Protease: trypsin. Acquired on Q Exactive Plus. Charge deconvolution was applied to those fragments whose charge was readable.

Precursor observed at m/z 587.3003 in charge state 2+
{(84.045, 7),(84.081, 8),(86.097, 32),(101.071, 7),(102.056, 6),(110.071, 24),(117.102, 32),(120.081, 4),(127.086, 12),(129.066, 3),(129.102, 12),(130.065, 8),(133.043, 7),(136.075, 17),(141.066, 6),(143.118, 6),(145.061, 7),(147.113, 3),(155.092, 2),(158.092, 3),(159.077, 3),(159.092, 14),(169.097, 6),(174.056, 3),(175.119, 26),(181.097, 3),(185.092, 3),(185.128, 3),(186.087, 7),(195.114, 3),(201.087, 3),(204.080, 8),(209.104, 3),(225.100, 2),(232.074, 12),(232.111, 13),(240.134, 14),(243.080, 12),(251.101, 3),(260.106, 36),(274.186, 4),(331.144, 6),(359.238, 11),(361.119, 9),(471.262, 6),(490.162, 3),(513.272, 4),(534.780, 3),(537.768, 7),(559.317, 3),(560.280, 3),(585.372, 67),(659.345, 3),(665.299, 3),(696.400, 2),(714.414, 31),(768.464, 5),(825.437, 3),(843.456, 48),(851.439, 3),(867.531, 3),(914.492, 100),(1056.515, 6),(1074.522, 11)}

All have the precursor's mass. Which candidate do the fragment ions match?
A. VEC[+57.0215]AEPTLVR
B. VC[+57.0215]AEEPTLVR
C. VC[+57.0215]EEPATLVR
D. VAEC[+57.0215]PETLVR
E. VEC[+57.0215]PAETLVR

B, which is VC[+57.0215]AEEPTLVR. Matched b and y ions stand at 6 for A, 10 for B, 6 for C, 5 for D and 4 for E.

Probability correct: 0.99
Peak assignments:
immonium E-H2O	84.045
immonium L/I	86.097
immonium E	102.056
immonium C(cam)	133.043
y1-NH3	158.092
y1	175.119
int. AE	201.087
int. C[+57.0215]A-CO	204.080
int. C[+57.0215]A	232.074
a2	232.111
b2	260.106
y2	274.186
b3	331.144
int. C[+57.0215]AE	361.119
int. C[+57.0215]AEE	490.162
y9++	537.768
y5	585.372
y6-H2O	696.400
y6	714.414
y7-H2O	825.437
y7	843.456
y8	914.492
y9-H2O	1056.515
y9	1074.522